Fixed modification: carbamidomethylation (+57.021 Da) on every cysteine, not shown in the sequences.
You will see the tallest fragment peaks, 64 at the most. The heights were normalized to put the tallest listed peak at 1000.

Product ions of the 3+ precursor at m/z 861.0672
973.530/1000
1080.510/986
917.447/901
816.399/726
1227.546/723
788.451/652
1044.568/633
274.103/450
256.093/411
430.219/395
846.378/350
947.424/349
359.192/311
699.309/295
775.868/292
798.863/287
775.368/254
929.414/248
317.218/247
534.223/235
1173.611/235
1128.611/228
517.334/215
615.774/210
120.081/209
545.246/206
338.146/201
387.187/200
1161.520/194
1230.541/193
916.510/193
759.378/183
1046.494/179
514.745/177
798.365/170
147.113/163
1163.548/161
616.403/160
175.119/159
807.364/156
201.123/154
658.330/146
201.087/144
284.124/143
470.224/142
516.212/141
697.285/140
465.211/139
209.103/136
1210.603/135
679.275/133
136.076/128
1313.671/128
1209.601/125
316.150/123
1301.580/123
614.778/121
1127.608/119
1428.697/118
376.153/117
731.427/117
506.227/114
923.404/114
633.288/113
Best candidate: no peptide assigned
Measured neutral mass: 2580.180 Da

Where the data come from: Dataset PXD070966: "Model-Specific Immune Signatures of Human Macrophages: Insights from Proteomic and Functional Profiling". Derived from Homo sapiens. Recorded for this sample: material: PBMC-derived macrophages; treatment: IFN-gamma; dose: 10 ng/mL; time: 48 h; medium: RPMI-1640 with 5% human serum and M-CSF. The enzyme used for digestion was trypsin. Note that the data were acquired on Orbitrap Exploris 480 with HCD fragmentation.